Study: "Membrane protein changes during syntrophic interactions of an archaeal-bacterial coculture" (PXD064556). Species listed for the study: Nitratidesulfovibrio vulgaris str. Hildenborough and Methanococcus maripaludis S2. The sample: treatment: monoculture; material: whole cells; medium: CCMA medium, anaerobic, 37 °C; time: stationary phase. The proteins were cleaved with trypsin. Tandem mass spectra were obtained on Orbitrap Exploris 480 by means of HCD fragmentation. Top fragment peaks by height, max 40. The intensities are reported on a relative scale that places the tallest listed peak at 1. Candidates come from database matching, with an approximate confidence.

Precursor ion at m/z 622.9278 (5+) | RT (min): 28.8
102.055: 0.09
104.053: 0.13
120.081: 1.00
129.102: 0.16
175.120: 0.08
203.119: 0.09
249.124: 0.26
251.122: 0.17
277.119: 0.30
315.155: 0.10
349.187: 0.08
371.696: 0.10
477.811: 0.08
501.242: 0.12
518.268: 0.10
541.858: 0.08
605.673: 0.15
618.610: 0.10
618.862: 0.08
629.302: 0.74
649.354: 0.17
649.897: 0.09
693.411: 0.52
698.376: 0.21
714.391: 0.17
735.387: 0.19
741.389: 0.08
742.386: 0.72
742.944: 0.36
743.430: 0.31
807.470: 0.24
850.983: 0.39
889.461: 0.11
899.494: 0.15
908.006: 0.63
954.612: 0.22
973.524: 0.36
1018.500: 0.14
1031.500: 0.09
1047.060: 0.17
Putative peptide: SREAGQLFEFMNSEVSSEKPKEAIIKR [99%]
Calculated mass: 3109.5866 Da
Share of listed intensity explained: 87%
Protein: Ornithine cyclodeaminase (MMP1218, Q6LXX7)
Protein positions: 162-188
Measured neutral mass: 3109.603 Da
Residues whose order the peaks leave open: S1-G5, S17-E18, P20-K26
Annotated peaks: immonium F 120.081; b6 629.302; b7 742.386; y16++ 908.006; y12++ 693.411; y15++ 850.983; y13++ 742.944; y17++ 973.524; int. FE 277.119; int. FE-CO 249.124; y14++ 807.470; y8 954.612; y18+++ 698.376; y18++ 1047.060; a7 714.391; y17+++ 649.354; b5++ 251.122; y16+++ 605.673; y16-NH3++ 899.494; b9 1018.500; immonium M 104.053; b5 501.242; b8 889.461; b6++ 315.155; b7++ 371.696; y11++ 649.897; immonium E 102.055; y8++ 477.811; y1 175.120; y19+++ 741.389; y9++ 541.858